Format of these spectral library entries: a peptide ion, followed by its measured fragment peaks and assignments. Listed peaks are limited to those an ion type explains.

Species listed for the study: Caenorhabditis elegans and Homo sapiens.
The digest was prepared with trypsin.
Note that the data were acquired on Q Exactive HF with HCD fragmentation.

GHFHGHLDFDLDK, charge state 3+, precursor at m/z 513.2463
110.072	50	Imm-H
120.081	39	Imm-F
129.103	59	y(1)-H2O
130.087	41	y(1)-NH3
147.113	100	y(1)
167.093	30	a(2)
195.088	56	b(2)
262.141	19	y(2)
337.152	10	b(6)^2
342.156	11	b(3)
375.224	8	y(3)
378.131	9	int DFD
451.210	15	b(8)^2
582.251	11	b(10)^2
637.319	8	y(5)
752.348	8	y(6)
Posterior probability: 0.99

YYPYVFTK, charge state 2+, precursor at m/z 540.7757
84.081	3	Imm-K-NH3
120.081	1	Imm-F
129.102	6	y(1)-H2O
130.087	3	y(1)-NH3
136.076	100	Imm-Y
147.113	6	y(1)
230.151	1	y(2)-H2O
233.129	12	int YP-CO
235.144	2	int YV-CO
247.144	1	int VF
248.160	8	y(2)
249.122	1	int FT
261.123	22	int YP
263.140	2	int YV
299.139	38	a(2)
327.133	2	b(2)
348.193	1	int VFT
360.192	16	int PYV
377.220	1	y(3)-H2O
377.710	9	y(6)^2
395.229	15	y(3)
494.299	8	y(4)
507.260	3	int PYVF
608.313	1	int PYVFT
657.364	7	y(5)
736.405	1	y(6)-H2O
754.416	14	y(6)
Posterior probability: 0.99